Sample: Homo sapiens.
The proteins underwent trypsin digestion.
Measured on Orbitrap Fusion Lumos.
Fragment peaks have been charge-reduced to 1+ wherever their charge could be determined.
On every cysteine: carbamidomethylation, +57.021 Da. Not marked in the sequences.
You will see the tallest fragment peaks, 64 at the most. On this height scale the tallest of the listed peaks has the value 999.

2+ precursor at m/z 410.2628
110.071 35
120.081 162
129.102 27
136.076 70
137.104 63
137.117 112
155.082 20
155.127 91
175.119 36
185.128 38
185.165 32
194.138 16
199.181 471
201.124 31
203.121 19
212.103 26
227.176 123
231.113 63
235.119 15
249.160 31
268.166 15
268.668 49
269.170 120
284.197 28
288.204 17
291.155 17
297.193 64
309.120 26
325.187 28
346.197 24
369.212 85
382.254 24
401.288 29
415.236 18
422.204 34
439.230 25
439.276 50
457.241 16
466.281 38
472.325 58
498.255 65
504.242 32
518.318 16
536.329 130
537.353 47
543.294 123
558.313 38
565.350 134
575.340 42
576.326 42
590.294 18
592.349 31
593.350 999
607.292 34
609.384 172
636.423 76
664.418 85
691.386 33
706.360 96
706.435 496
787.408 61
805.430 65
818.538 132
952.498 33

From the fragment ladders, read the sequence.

With m/z 410.2628 and charge 2+, the precursor has a neutral mass of 818.511 Da.

y ladder as read from the C-terminus, with water plus a proton (19.018) as the base:
y1 155.127: +136.109 = K(+8.01)
y2 269.170: +114.043 = N
y3 382.254: +113.084 = L/I
y4 439.276: +57.022 = G
y5 536.329: +97.053 = P
y6 593.350: +57.021 = G
y7 706.435: +113.085 = L/I
Mass difference, last y ion to MH+: 113.08 = L/I

b series read N-terminus first; origin at a proton (1.007):
b2 227.176: +226.169 = a gap consistent with L/I + L/I
b3 284.197: +57.021 = G

Sequence matched: ILGPGLNK[+8.0142] (theoretical mass 818.511 Da). The steps do not tell L from I, so the letters chosen there are not shown by the ladders.

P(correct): 99%
Fragment annotation: y1-H2O 137.117 | internal-GP 155.082 | y1 155.127 | a2 199.181 | internal-GPG 212.103 | b2 227.176 | internal-LGP 268.166 | y5^2+ 268.668 | y2 269.170 | b3 284.197 | internal-LGPG 325.187 | y3 382.254 | y4 439.276 | y5 536.329 | y6-NH3 576.326 | y6 593.350 | y7 706.435